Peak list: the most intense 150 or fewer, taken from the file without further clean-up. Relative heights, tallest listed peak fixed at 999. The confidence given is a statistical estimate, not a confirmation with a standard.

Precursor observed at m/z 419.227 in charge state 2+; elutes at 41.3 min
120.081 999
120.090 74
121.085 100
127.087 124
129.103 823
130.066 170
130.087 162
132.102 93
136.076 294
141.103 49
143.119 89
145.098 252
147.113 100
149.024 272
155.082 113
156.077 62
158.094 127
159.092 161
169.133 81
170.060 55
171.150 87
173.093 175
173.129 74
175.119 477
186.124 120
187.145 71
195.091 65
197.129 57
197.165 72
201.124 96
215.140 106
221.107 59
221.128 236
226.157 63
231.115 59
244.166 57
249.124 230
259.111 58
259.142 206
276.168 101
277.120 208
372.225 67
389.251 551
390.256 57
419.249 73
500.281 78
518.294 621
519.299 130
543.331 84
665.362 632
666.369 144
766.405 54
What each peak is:
175.119  y1
276.168  y2
389.251  y3
518.294  y4
665.362  y5
766.405  y6
173.093  b2
158.094  y1-17
259.142  y2-17
372.225  y3-17
500.281  y4-18
155.082  b2-18
145.098  a2
187.145  LT-28 internal
197.129  LT-18 internal
215.140  LT internal
221.128  TF-28 internal
231.115  TF-18 internal
249.124  TF internal
277.120  FE internal
120.081  F immonium
121.085  F immonium+i
390.256  y3+i
519.299  y4+i
666.369  y5+i
Matches:
1) ATFELTR, 99%
Modifications: none
Molecular formula: C37H60N10O12
Calculated mass: 836.4392 Da
Matched intensity: 62%
Cleavages seen: 6 of 6
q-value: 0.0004
Stretches of unproven order: none

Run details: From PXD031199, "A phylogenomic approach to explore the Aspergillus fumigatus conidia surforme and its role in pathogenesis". Experimental condition: material: conidial surface peptides (trypsin shaving); medium: potato dextrose agar. Protein cleavage by trypsin. The instrument used was Q Exactive HF.